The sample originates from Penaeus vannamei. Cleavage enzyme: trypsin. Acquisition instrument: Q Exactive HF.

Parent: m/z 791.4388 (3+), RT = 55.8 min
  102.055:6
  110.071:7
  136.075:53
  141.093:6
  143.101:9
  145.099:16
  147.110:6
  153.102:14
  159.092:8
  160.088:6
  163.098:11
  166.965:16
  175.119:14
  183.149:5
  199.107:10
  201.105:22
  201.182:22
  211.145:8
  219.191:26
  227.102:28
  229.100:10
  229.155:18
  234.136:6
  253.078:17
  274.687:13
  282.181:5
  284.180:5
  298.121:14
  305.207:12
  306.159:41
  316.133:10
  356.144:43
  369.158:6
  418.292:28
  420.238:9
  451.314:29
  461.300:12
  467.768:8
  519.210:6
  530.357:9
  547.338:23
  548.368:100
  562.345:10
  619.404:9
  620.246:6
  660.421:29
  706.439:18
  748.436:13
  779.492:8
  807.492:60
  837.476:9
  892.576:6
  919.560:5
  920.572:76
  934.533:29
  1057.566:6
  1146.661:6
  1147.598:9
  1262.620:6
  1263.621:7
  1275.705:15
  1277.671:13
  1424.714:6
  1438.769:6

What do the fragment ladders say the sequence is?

The precursor at m/z 791.4388 with charge 3+ has a neutral mass of 2371.295 Da.

y series, read from the C-terminus, beginning at water plus a proton (19.018):
y1 451.314: +432.296 = K(+304.21)
y2 548.368: +97.054 = P
y3 619.404: +71.036 = A
y4 706.439: +87.035 = S
y5 837.476: +131.037 = M
y6 934.533: +97.057 = P
How far from the last y ion to MH+? 1437.77 = unidentified residues

Start at 1.007 (a proton) and follow the b series from the N-terminus:
b1 418.292: +417.285 = L/I with the terminal +304.21
b2 547.338: +129.046 = E
b3 660.421: +113.083 = L/I
b4 807.492: +147.071 = F
b5 920.572: +113.080 = L/I
b7 1146.661: +226.089 = possibly E + P
b8 1275.705: +129.044 = E
b9 1438.769: +163.064 = Y

The steps fix [iTRAQ8plex]-LELFL<226.089>EYPMSAPK[iTRAQ8plex], where a mass stands for residues that they leave open. I and L are not distinguished.

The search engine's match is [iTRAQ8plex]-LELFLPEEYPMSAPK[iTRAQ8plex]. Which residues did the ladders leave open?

226.089 = PE (calculated 226.095)
Peptide mass: 2371.296 Da (calculated).

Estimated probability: 0.99
Fragment assignments: 102.055 = immonium E; 136.075 = immonium Y; 183.149 = internal LP-CO; 199.107 = internal PE-CO; 201.105 = internal PM-CO; 211.145 = internal LP; 227.102 = internal PE; 229.100 = internal PM; 274.687 = y(2)++; 298.121 = internal PMS-H2O; 316.133 = internal PMS; 356.144 = internal PEE; 418.292 = b(1); 451.314 = y(1); 467.768 = y(6)++; 519.210 = internal PEEY; 530.357 = y(2)-H2O; 547.338 = b(2); 548.368 = y(2); 619.404 = y(3); 660.421 = b(3); 706.439 = y(4); 779.492 = a(4); 807.492 = b(4); 837.476 = y(5); 892.576 = a(5); 920.572 = b(5); 934.533 = y(6); 1146.661 = b(7); 1275.705 = b(8); 1438.769 = b(9)